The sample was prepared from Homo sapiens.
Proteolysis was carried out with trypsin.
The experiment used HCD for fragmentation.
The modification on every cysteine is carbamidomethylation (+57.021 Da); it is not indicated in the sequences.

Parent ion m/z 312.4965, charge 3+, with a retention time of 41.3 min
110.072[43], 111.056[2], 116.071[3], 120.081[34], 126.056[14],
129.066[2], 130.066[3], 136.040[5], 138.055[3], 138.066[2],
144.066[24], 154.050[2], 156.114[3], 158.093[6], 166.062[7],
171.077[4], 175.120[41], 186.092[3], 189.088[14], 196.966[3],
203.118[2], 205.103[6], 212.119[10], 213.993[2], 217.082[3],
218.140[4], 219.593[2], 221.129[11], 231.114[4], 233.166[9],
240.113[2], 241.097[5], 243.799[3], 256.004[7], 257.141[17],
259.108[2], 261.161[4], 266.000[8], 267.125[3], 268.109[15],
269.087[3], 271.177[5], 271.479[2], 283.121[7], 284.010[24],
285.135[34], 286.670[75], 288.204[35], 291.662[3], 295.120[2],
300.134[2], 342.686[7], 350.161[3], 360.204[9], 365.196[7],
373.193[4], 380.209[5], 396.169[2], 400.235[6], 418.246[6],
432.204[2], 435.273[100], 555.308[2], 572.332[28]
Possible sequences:
#1 DTFHFLR	99%
Modifications: none | Molecular formula: C44H62N12O11 | Precursor mass error: +1.7 ppm | Intensity explained: 66% | Precursor neutral mass: 934.468 Da | Residues the ladder does not order: D1-T2
What each peak is: 435.273 y3 | 286.670 y4²⁺ | 110.072 H immonium | 175.120 y1 | 288.204 y2 | 120.081 F immonium | 285.135 internal-FH | 572.332 y4 | 257.141 internal-FH-CO | 189.088 a2 | 360.204 y5²⁺ | 233.166 internal-FL-CO | 158.093 y1-NH3 | 418.246 y3-NH3 | 271.177 y2-NH3 | 218.140 y3²⁺ | 261.161 internal-FL | 217.082 b2 | 432.204 internal-FHF | 555.308 y4-NH3